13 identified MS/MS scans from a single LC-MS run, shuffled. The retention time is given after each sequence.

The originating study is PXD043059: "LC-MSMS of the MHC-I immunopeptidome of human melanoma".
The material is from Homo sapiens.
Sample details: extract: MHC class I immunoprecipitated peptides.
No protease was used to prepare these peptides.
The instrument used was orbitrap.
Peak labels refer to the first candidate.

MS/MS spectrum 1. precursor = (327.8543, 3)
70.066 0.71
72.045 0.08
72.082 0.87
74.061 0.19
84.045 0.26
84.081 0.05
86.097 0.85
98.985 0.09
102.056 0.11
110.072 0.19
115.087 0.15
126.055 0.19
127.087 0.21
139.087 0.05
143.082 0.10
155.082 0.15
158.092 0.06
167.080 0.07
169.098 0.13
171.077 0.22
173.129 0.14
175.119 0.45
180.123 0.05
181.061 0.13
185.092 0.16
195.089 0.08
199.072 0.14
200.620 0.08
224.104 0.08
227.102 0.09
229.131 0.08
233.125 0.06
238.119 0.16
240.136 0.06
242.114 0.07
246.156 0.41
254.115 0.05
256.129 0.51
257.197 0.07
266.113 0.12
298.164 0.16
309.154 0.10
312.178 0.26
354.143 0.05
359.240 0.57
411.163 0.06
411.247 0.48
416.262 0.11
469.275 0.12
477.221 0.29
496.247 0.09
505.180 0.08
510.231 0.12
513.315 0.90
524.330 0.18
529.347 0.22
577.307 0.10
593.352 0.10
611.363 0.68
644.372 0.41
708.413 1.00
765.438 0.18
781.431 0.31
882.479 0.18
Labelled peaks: 72.08 is imm. V, 86.10 is imm. L/I, 359.24 is y3, 175.12 is y1, 246.16 is y2, 644.37 is y6, 781.43 is y7, 529.35 is y5, 74.06 is imm. T, 110.07 is imm. H, 882.48 is y8, 173.13 is a2, 510.23 is b5, 229.13 is y2-NH3, 411.16 is internal THDG, 158.09 is y1-NH3, 354.14 is internal THD, 180.12 is y3++
Candidate peptides:
* VTHDGILAR (confidence 0.99)
Apparently also in the isolation window: ESGPSIVHR [z=3] - 312.18 is y2, 411.25 is y3, 524.33 is y4, 611.36 is y5, 708.41 is y6, 765.44 is y7
tR = 32.4 min

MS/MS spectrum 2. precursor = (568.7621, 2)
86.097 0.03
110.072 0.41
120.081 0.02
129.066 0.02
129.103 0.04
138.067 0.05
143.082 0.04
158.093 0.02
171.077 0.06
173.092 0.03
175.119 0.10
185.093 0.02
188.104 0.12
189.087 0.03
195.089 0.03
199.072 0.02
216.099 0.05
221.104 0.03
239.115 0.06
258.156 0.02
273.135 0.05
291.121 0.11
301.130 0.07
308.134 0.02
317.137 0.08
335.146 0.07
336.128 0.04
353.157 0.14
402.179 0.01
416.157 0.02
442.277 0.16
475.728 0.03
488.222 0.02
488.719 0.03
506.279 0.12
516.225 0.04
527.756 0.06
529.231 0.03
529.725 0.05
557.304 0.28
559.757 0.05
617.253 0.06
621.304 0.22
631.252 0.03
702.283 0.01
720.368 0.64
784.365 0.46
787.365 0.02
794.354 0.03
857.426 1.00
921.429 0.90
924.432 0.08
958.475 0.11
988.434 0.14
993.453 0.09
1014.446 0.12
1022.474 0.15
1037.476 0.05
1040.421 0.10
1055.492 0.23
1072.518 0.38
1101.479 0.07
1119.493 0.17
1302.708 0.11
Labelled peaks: 857.43 is y7-CH4SO, 921.43 is y7, 720.37 is y6-CH4SO, 784.37 is y6, 110.07 is imm. H, 557.30 is y5-CH4SO, 621.30 is y5, 442.28 is y4-CH4SO, 1022.47 is y8, 353.16 is b3, 506.28 is y4, 188.10 is a2, 958.48 is y8-CH4SO, 175.12 is y1, 335.15 is b3-H2O, 216.10 is b2, 559.76 is prec-H2O++, 336.13 is b3-NH3, 516.23 is b4, 631.25 is b5, 86.10 is imm. L/I, 258.16 is y2-CH4SO, 416.16 is internal HYD, 199.07 is b2-NH3, 158.09 is y1-NH3, 702.28 is b6, 402.18 is internal THY
Candidate peptides:
* NTHYDAIM[Oxidation]R (confidence 0.99)
tR = 26.2 min

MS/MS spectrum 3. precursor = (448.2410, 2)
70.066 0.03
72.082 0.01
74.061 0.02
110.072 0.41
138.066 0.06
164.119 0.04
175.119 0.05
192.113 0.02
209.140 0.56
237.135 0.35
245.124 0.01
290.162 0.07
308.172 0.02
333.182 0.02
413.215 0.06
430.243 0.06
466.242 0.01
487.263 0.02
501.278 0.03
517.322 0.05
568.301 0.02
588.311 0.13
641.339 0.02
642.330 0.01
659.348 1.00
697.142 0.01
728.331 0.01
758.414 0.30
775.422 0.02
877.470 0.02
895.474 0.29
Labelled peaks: 659.35 is y7, 209.14 is a2, 110.07 is imm. H, 237.14 is b2, 758.41 is y8, 895.47 is prec, 588.31 is y6, 290.16 is b3-H2O, 430.24 is y4, 413.22 is y4-NH3, 175.12 is y1, 501.28 is y5, 70.07 is imm. P, 641.34 is y7-H2O, 308.17 is b3, 72.08 is imm. V, 245.12 is y2-NH3, 466.24 is b5
Candidate peptides:
* HVASAPASR (confidence 0.99)
tR = 14.3 min

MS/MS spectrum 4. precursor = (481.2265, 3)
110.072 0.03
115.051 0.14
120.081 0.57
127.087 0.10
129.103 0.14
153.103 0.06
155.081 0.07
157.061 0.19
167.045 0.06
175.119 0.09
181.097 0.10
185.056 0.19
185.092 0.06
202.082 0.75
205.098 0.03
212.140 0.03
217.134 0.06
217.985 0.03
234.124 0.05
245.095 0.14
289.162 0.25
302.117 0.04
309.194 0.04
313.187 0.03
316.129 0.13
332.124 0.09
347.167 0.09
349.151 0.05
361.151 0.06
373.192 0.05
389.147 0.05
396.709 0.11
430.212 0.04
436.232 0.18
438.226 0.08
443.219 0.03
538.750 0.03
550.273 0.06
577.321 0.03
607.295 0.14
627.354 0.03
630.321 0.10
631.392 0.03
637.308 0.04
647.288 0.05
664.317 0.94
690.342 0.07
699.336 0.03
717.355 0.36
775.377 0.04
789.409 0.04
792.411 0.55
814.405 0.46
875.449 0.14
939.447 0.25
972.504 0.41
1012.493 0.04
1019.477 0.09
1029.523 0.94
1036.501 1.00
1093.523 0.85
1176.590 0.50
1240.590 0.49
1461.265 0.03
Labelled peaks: 1036.50 is y10, 1029.52 is y11-CH4SO, 664.32 is y7, 1093.52 is y11, 202.08 is b2, 120.08 is imm. F, 792.41 is y8, 1176.59 is y12-CH4SO, 1240.59 is y12, 972.50 is y10-CH4SO, 289.16 is y3, 939.45 is y9, 185.06 is b2-NH3, 436.23 is y4, 115.05 is internal GG, 245.10 is internal PM[Oxidation], 875.45 is y9-CH4SO, 607.30 is y6, 396.71 is y8++, 127.09 is internal GP-CO, 1019.48 is y10-NH3, 332.12 is b3-NH3, 175.12 is y1, 155.08 is internal GP, 550.27 is y5, 349.15 is b3, 647.29 is y7-NH3, 389.15 is b4-NH3, 373.19 is internal PM[Oxidation]K, 430.21 is internal GPM[Oxidation]K, 302.12 is internal GPM[Oxidation], 538.75 is y11-NH3++, 205.10 is internal FG
Candidate peptides:
* SNFGPM[Oxidation]KGGNFGGR (confidence 0.99)
tR = 35.2 min

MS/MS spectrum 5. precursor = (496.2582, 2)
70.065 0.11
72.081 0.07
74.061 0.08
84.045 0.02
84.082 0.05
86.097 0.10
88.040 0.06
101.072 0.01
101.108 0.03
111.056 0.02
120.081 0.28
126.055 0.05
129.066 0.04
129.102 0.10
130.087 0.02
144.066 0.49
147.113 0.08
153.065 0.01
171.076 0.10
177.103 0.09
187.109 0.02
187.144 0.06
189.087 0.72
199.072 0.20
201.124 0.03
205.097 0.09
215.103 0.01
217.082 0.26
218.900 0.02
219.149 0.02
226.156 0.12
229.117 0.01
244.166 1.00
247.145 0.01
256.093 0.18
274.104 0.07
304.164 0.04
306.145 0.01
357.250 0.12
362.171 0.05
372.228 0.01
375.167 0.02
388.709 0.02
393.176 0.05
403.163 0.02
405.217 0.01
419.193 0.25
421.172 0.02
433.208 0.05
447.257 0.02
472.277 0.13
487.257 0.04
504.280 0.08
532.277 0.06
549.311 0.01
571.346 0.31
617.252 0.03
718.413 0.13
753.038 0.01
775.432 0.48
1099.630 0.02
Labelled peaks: 244.17 is y2, 189.09 is a2, 775.43 is y7, 571.35 is y5, 120.08 is imm. F, 217.08 is b2, 419.19 is internal GFVD, 199.07 is b2-H2O, 256.09 is b3-H2O, 472.28 is y4, 718.41 is y6, 357.25 is y3, 226.16 is y2-H2O, 70.07 is imm. P, 129.10 is y1-H2O, 86.10 is imm. L/I, 177.10 is internal GF-CO, 205.10 is internal GF, 147.11 is y1, 74.06 is imm. T, 72.08 is imm. V, 274.10 is b3, 88.04 is a1, 362.17 is internal FVD, 393.18 is a4, 84.08 is imm. K-NH3, 487.26 is prec-H2O++, 304.16 is internal GFV, 201.12 is internal DI-CO, 101.11 is imm. K, 617.25 is b6-H2O, 130.09 is y1-NH3, 421.17 is b4, 403.16 is b4-H2O, 219.15 is internal FV-CO, 187.11 is internal VD-CO, 215.10 is internal VD, 306.15 is internal TGF, 229.12 is internal DI, 405.22 is internal TGFV, 247.15 is internal FV
Candidate peptides:
* DTGFVDIPK (confidence 0.99)
tR = 63.4 min

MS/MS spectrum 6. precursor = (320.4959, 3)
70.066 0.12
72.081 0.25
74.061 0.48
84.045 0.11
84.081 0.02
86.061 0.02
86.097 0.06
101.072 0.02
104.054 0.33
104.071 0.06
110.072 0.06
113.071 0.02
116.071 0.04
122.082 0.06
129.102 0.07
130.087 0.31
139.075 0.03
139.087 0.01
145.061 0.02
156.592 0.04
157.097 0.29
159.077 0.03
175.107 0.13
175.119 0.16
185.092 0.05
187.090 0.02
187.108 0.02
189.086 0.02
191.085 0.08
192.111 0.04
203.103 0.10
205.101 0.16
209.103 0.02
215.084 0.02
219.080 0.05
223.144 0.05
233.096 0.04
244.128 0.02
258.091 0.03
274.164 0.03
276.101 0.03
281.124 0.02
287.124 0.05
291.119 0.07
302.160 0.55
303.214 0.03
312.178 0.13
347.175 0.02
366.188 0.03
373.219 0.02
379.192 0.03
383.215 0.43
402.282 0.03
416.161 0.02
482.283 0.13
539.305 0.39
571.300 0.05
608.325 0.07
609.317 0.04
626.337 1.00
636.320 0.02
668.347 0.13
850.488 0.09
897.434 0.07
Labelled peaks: 626.34 is y6, 74.06 is a1, 383.22 is y3, 539.31 is y5, 104.05 is imm. M, 157.10 is internal GV, 72.08 is imm. V, 175.12 is y1, 205.10 is internal TM-CO, 482.28 is y4, 175.11 is a2, 312.18 is y2, 203.10 is b2, 191.09 is internal MS-CO, 608.33 is y6-H2O, 129.10 is internal GV-CO, 110.07 is imm. H, 219.08 is internal MS, 185.09 is b2-H2O, 192.11 is y3++, 233.10 is internal TM, 156.59 is y2++, 276.10 is internal MSG, 379.19 is y7++, 366.19 is y3-NH3, 258.09 is internal MSG-H2O, 145.06 is internal SG, 209.10 is internal AH, 215.08 is internal TM-H2O, 244.13 is internal SGV
Candidate peptides:
* TTMSGVAHR (confidence 0.99)
tR = 20.0 min

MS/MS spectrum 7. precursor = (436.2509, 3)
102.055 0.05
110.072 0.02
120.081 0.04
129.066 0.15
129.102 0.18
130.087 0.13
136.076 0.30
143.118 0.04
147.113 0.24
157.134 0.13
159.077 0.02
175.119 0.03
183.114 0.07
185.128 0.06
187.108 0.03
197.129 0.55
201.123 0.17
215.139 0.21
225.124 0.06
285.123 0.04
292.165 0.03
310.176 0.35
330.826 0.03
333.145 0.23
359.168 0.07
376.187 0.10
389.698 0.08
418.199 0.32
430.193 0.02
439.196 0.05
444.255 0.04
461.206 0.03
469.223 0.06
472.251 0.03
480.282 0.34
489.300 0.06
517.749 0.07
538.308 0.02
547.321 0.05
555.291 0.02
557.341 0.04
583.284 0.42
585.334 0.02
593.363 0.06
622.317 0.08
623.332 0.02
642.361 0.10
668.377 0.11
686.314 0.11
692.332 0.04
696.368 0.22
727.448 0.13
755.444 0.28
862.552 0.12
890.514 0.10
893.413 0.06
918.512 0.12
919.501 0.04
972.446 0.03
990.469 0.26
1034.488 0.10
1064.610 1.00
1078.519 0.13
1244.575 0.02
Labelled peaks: 1064.61 is y9, 583.28 is b5-H2O, 310.18 is y2, 480.28 is y4, 136.08 is imm. Y, 147.11 is y1, 696.37 is b6-H2O, 215.14 is a2, 129.10 is y1-H2O, 201.12 is internal IS, 130.09 is y1-NH3, 862.55 is y7, 359.17 is internal SDR, 183.11 is internal IS-H2O, 593.36 is y5, 225.12 is b2-H2O, 102.06 is a1, 292.17 is y2-H2O, 472.25 is internal ISDR
Candidate peptides:
* EISDRLIGIYK (confidence 0.99)
tR = 63.2 min

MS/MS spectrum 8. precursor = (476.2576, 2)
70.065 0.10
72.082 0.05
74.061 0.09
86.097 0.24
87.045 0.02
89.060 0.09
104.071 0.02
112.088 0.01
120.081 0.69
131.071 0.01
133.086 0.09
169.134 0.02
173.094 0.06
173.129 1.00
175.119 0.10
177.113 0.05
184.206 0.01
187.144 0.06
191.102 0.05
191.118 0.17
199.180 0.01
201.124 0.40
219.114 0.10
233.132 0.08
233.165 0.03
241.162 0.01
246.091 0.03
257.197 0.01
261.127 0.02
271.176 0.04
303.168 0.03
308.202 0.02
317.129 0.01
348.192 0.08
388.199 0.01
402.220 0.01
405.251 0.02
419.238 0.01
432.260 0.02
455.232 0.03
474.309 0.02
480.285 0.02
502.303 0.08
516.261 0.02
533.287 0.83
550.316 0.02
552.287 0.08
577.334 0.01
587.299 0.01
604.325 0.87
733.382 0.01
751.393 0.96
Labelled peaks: 173.13 is a2, 751.39 is y7, 604.33 is y6, 533.29 is y5, 120.08 is imm. F, 201.12 is b2, 86.10 is imm. L/I, 191.12 is internal FA-CO, 175.12 is y1, 219.11 is internal FA, 348.19 is b3, 271.18 is y2-NH3, 246.09 is internal GGM, 516.26 is y5-NH3, 112.09 is imm. R-NH3, 402.22 is y3-NH3, 587.30 is y6-NH3, 317.13 is internal AGGM
Candidate peptides:
* SLFAGGMLR (confidence 0.98)
tR = 71.1 min

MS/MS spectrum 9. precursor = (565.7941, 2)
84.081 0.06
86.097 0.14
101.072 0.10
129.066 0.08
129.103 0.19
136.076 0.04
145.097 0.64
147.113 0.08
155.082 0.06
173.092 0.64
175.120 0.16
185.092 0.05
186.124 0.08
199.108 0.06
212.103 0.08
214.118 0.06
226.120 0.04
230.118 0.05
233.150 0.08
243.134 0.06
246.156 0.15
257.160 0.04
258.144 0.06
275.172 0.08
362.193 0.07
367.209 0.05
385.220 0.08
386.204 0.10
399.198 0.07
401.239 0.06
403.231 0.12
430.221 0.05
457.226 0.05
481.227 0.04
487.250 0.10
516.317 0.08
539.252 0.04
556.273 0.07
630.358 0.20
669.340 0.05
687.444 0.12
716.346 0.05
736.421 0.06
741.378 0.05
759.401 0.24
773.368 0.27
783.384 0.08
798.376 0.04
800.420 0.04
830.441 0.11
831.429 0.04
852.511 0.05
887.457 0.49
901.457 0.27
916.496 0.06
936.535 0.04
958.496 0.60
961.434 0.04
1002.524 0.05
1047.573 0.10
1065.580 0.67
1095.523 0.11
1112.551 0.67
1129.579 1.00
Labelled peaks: 173.09 is b2, 145.10 is a2, 958.50 is y9, 887.46 is y8, 759.40 is y6, 630.36 is y5, 129.10 is y1-H2O, 86.10 is imm. L/I, 403.23 is y3, 830.44 is y7, 386.20 is y3-NH3, 101.07 is imm. Q, 516.32 is y4, 385.22 is y3-H2O, 275.17 is y2, 147.11 is y1, 258.14 is y2-NH3, 84.08 is imm. K-NH3, 155.08 is b2-H2O, 226.12 is b3-H2O, 257.16 is y2-H2O
Candidate peptides:
* TAAGAENIQQK (confidence 0.99)
tR = 22.4 min

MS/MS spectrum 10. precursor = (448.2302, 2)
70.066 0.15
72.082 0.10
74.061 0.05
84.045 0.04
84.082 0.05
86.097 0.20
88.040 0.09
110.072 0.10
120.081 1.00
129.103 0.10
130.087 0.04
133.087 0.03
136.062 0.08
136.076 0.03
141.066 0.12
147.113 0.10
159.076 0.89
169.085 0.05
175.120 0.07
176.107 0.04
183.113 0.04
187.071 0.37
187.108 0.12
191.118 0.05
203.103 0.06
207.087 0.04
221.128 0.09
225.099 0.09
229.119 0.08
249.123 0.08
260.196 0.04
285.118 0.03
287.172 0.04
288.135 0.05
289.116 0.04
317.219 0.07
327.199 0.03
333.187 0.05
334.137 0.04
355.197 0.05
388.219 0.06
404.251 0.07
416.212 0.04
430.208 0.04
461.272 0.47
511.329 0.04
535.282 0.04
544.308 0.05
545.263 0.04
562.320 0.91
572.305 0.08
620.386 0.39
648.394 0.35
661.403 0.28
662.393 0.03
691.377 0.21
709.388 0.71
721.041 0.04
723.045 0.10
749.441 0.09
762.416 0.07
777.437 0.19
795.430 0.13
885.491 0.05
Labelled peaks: 120.08 is imm. F, 562.32 is y6, 159.08 is a2, 709.39 is y7, 461.27 is y5, 187.07 is b2, 691.38 is y7-H2O, 86.10 is imm. L/I, 129.10 is y1-H2O, 147.11 is y1, 221.13 is internal FT-CO, 88.04 is a1, 249.12 is internal FT, 404.25 is y4, 317.22 is y3, 762.42 is y8-H2O, 84.08 is imm. K-NH3, 355.20 is y7++, 544.31 is y6-H2O, 74.06 is imm. T, 334.14 is b3, 260.20 is y2, 130.09 is y1-NH3
Candidate peptides:
* DAFTGSGLK (confidence 0.99)
tR = 44.7 min

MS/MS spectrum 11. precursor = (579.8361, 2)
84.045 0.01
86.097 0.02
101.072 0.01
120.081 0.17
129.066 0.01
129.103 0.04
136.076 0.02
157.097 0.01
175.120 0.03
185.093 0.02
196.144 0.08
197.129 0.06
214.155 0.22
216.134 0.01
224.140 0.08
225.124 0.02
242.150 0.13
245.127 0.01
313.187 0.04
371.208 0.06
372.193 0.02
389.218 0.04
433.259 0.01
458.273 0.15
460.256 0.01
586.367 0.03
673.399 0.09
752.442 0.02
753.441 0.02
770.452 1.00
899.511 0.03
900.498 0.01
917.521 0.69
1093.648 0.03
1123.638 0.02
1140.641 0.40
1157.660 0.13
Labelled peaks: 770.45 is y7, 917.52 is y8, 214.16 is a2, 120.08 is imm. F, 458.27 is y4, 242.15 is b2, 673.40 is y6, 224.14 is b2-H2O, 371.21 is b3-H2O, 197.13 is internal PV, 389.22 is b3, 313.19 is internal PSK, 175.12 is y1, 586.37 is y5, 899.51 is y8-H2O, 225.12 is b2-NH3, 86.10 is imm. L/I, 185.09 is internal PS, 372.19 is b3-NH3, 752.44 is y7-H2O, 101.07 is a1, 84.05 is imm. Q-NH3, 157.10 is internal PS-CO, 460.26 is internal FPSK, 216.13 is internal SK, 900.50 is y8-NH3, 245.13 is y2-NH3
Candidate peptides:
* QIFPSKPVSR (confidence 0.99)
tR = 42.2 min

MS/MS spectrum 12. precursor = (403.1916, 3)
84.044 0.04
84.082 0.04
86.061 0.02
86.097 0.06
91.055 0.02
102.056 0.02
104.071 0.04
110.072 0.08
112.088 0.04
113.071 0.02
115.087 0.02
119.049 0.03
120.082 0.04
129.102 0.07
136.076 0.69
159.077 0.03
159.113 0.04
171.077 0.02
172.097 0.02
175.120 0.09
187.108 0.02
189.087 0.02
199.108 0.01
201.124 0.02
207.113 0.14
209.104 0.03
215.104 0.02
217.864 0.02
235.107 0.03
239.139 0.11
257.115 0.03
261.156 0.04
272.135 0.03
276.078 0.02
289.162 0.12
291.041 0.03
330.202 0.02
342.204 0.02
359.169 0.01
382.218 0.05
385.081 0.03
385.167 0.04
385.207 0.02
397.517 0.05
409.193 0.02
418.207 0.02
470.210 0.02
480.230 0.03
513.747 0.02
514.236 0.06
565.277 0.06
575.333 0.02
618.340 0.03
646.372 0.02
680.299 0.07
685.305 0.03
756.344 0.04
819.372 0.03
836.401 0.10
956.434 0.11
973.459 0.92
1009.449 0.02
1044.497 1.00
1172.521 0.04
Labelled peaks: 1044.50 is y8, 973.46 is y7, 136.08 is imm. Y, 207.11 is a2, 289.16 is y2, 956.43 is y7-NH3, 836.40 is y6, 175.12 is y1, 110.07 is imm. H, 680.30 is y5, 565.28 is y4, 514.24 is y8-NH3++, 397.52 is prec-NH3+++, 120.08 is imm. F, 84.04 is imm. E-H2O, 112.09 is imm. R-NH3, 235.11 is b2, 272.14 is y2-NH3, 819.37 is y6-NH3, 209.10 is internal AH, 480.23 is internal AHRD, 409.19 is internal HRD, 102.06 is imm. E, 418.21 is y3, 513.75 is y8-H2O++
Candidate peptides:
* YAHRDFENR (confidence 0.99)
tR = 18.8 min

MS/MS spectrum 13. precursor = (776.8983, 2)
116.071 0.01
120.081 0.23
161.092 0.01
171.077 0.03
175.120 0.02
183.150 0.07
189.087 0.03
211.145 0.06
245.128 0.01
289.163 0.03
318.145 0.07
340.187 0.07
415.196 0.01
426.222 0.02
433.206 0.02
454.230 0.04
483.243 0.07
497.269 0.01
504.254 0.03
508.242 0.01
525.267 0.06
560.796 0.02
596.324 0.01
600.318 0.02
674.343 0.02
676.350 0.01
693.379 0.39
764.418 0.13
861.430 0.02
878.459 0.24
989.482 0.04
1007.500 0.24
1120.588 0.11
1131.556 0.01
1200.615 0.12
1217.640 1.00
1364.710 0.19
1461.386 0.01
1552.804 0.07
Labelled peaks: 1217.64 is y11, 693.38 is y6, 878.46 is y8, 1007.50 is y9, 120.08 is imm. F, 1364.71 is y12, 764.42 is y7, 1200.62 is y11-NH3, 1120.59 is y10, 183.15 is internal PL-CO, 340.19 is internal PLE, 318.15 is b3-H2O, 483.24 is y4, 525.27 is internal PLENA, 211.15 is internal PL, 454.23 is internal PLEN, 171.08 is b2-H2O, 504.25 is y9++, 289.16 is y2, 189.09 is b2, 560.80 is y10++, 175.12 is y1, 861.43 is y8-NH3, 426.22 is y3, 600.32 is y11-H2O++, 674.34 is y12-NH3++, 433.21 is b4, 245.13 is internal FP, 596.32 is y5, 161.09 is a2, 676.35 is y6-NH3, 415.20 is b4-H2O
Candidate peptides:
* STFPLENAPIGHNR (confidence 0.99)
tR = 58.7 min